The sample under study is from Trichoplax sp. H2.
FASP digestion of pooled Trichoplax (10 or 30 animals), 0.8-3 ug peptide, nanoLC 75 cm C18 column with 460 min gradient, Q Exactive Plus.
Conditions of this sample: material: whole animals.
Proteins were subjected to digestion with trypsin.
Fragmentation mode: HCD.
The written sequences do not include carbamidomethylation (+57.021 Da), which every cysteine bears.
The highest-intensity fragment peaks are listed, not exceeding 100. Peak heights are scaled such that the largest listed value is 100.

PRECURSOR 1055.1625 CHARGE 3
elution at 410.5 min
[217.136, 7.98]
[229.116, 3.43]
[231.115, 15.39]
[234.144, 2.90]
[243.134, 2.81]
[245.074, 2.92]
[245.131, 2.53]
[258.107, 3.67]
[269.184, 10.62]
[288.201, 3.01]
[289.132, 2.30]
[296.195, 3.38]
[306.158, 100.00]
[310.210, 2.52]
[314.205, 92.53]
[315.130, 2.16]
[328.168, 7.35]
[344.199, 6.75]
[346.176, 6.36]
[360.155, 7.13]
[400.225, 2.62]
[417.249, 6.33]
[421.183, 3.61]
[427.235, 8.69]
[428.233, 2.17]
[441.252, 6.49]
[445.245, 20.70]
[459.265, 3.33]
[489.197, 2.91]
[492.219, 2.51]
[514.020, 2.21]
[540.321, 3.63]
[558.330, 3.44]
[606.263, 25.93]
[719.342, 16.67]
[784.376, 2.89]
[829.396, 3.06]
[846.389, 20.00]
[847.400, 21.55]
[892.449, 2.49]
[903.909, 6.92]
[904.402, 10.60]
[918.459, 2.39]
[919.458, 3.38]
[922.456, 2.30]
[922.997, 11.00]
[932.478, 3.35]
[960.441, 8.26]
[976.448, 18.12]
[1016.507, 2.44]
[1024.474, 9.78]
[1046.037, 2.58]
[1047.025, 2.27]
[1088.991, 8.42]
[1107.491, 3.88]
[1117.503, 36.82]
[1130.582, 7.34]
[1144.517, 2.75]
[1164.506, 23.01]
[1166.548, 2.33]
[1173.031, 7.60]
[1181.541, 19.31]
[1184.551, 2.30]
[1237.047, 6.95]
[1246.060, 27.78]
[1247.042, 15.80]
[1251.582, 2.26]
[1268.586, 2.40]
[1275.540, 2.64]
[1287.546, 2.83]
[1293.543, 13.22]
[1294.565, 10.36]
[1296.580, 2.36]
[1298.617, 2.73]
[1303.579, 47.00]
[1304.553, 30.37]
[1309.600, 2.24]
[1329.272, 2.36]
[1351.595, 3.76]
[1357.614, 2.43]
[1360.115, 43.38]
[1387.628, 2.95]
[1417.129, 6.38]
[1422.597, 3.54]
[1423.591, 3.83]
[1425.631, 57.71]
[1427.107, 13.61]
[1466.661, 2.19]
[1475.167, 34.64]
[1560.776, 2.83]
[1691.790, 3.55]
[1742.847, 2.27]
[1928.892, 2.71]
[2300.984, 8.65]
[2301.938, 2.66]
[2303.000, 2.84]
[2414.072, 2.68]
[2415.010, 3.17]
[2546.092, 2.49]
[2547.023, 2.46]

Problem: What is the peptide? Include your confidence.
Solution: TLVMLDEQGEQLDRIEEGMEQINADMR (99%)

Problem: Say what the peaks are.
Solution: 217.136 (int(ML-28)) | 229.116 (int(LD)) | 231.115 (int(VM)) | 243.134 (int(IE)) | 245.074 (int(DE)) | 245.131 (int(ML)) | 258.107 (int(EQ)) | 289.132 (y2-17) | 296.195 (b3-18) | 306.158 (y2) | 314.205 (b3) | 315.130 (int(EQG)) | 344.199 (int(LVM)) | 360.155 (int(MLD)) | 417.249 (a4) | 421.183 (y3) | 427.235 (b4-18) | 445.245 (b4) | 489.197 (int(MLDE)) | 492.219 (y4) | 540.321 (b5-18) | 558.330 (b5) | 606.263 (y5) | 719.342 (y6) | 784.376 (b7-18) | 829.396 (y7-18) | 846.389 (y14^2) | 847.400 (y7) | 903.909 (y15^2) | 960.441 (y16^2) | 976.448 (y8) | 1024.474 (y17^2) | 1088.991 (y18^2) | 1107.491 (y9) | 1117.503 (y19^2) | 1164.506 (y10) | 1173.031 (y20-17^2) | 1181.541 (y20^2) | 1237.047 (y21-18^2) | 1246.060 (y21^2) | 1275.540 (y11-18) | 1293.543 (y11) | 1294.565 (y22-18^2) | 1303.579 (y22^2) | 1351.595 (y23-17^2) | 1360.115 (y23^2) | 1417.129 (y24-17^2) | 1422.597 (y12) | 1423.591 (y12+i) | 1425.631 (y24^2) | 1466.661 (y25-17^2) | 1475.167 (y25^2) | 1691.790 (y14)

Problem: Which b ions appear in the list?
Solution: b3, b4 and b5.

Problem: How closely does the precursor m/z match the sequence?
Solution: m/z calculated: 1055.1617. Resulting error: +0.8 ppm.